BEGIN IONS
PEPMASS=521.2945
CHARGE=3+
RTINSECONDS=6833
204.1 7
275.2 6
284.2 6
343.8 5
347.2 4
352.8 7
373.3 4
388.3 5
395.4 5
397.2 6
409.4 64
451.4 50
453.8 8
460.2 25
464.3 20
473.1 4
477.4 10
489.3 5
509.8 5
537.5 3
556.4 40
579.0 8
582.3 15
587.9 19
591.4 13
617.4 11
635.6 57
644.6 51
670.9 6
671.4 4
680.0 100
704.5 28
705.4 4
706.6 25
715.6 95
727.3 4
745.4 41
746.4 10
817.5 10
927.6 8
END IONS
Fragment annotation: y(2) (204.1) | y(3) (275.2) | y(4) (388.3) | b(4)(2+) (409.4) | b(5)-H2O(2+) (464.3) | y(5) (489.3) | b(6)(2+) (537.5) | b(7)-H2O(2+) (579.0) | b(7)(2+) (587.9) | y(6) (617.4) | b(8)-H2O(2+) (635.6) | b(8)(2+) (644.6) | b(9)-H2O(2+) (670.9) | b(9)(2+) (680.0) | b(3) (704.5) | b(3)+i (705.4) | b(10)-H2O(2+) (706.6) | b(10)(2+) (715.6) | y(7) (745.4) | y(7)+i (746.4) | b(4) (817.5) | b(5)-H2O (927.6)
First choice: [TMTpro]-VNWIQQTIAAN
Confidence: 0.90
Chemical formula: C64[13C]7H113N17[15N]2O20 | Calculated mass: 1560.8585 Da | Error: +2.0 ppm | Share of listed intensity explained: 73% | Cleavages seen: 8 of 10 | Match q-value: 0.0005 | Precursor neutral mass: 1560.862 Da | Stretches of unproven order: V1-W3

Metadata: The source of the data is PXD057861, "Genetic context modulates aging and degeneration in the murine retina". Sample organism: Mus musculus. Experimental condition: material: retina; mixed conditions: nine mouse strains at 4, 12 and 18 months, both sexes, plus pooled carrier channel. Proteolysis: trypsin. For these measurements the instrument was Orbitrap Eclipse and fragmentation was done by CID. Fragment m/z values are accurate only to about 0.5.